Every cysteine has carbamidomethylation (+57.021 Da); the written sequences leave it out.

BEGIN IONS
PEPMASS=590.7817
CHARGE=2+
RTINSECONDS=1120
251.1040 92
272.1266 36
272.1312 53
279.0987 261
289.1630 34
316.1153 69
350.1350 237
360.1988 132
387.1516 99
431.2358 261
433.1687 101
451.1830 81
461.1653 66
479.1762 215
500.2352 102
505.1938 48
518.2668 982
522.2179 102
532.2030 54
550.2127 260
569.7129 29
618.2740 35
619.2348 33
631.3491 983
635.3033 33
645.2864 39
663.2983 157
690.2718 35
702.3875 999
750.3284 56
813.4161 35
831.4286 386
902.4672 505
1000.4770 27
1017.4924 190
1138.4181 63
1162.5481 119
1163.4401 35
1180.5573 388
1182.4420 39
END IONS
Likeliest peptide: YDAEALSAANR
Estimated confidence: confident, 99%
PTMs: none | Formula: C49H77N15O19 | Theoretical neutral mass: 1179.5520 Da | Precursor error: -2.7 ppm | Protein: Iron-regulated outer membrane virulence protein (CCNA_01196, A0A0H3C8V7) | Species: Caulobacter vibrioides | Precursor neutral mass: 1179.549 Da
Assigned peaks:
251.1040  a2
272.1312  y2-NH3
279.0987  b2
289.1630  y2
316.1153  DAE internal
350.1350  b3
360.1988  y3
387.1516  DAEA internal
431.2358  y4
451.1830  a4
461.1653  b4-H2O
479.1762  b4
518.2668  y5
522.2179  a5
532.2030  b5-H2O
550.2127  b5
631.3491  y6
635.3033  a6
645.2864  b6-H2O
663.2983  b6
702.3875  y7
750.3284  b7
813.4161  y8-H2O
831.4286  y8
902.4672  y9
1000.4770  y10-NH3
1017.4924  y10
1180.5573  p

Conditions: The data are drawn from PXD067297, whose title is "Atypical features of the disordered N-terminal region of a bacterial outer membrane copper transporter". Sampled organism(s): Caulobacter vibrioides NA1000. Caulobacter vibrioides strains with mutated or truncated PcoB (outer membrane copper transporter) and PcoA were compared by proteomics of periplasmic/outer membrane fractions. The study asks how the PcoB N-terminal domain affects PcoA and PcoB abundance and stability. Recorded for this sample: strain: NA1000; medium: PYE. Proteins were digested with trypsin. MS instrument: timsTOF Pro.